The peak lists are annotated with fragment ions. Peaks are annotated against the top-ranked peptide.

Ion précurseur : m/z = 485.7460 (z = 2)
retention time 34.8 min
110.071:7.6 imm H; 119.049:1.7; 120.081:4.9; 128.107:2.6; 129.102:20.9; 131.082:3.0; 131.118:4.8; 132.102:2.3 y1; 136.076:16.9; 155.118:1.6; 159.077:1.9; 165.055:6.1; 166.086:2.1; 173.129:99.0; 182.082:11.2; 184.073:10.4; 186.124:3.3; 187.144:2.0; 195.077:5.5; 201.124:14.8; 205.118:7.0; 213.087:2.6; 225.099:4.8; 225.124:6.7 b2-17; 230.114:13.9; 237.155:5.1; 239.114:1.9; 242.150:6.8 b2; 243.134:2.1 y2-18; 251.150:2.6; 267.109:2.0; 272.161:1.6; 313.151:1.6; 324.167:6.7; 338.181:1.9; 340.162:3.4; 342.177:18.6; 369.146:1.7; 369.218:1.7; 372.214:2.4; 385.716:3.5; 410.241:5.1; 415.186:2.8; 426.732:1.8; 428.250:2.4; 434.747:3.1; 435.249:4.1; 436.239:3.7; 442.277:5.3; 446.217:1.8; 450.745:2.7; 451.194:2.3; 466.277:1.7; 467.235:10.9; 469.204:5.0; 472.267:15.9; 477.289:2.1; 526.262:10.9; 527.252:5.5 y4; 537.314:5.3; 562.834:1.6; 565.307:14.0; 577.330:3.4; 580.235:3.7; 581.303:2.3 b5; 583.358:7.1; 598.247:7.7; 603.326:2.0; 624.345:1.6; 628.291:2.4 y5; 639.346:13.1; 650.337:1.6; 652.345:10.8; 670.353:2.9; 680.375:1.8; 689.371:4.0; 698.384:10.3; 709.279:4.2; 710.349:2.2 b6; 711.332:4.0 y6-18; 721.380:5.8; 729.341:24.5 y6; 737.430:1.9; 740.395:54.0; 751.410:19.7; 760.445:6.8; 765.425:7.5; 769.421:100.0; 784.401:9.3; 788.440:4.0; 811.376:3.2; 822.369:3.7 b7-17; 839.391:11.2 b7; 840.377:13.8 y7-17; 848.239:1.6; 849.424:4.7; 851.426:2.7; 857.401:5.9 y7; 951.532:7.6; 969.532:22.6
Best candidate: LQTTHEEL
Match confidence: highly likely
Modified residues: none | Molecular formula: C41H67N11O16 | Calculated monoisotopic mass: 969.4767 Da | Share of listed intensity explained: 12% | Backbone bonds with an ion: 7 of 7 | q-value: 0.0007 | From protein: BICD family-like cargo adapter 2 (BICDL2, A1A5D9) | Precursor neutral mass: 969.477 Da | Stretches of unproven order: none
Looks chimeric with: TVADKIHSV, 2+, precursor 485.27. Ions: b2 = 201.124 | y2 = 205.118 | b3 = 272.161 | y3 = 342.177 | y5 = 583.358 | y6 = 698.384 | b7 = 765.425 | y7 = 769.421

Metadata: Sample species: Homo sapiens. Sample details: material: primary tumor tissue (colon); clinical group: colorectal adenocarcinoma; extract: HLA class I peptides (W6/32 immunoprecipitation). Take into account that no protease digestion was applied to these peptides. Run on Orbitrap Ascend.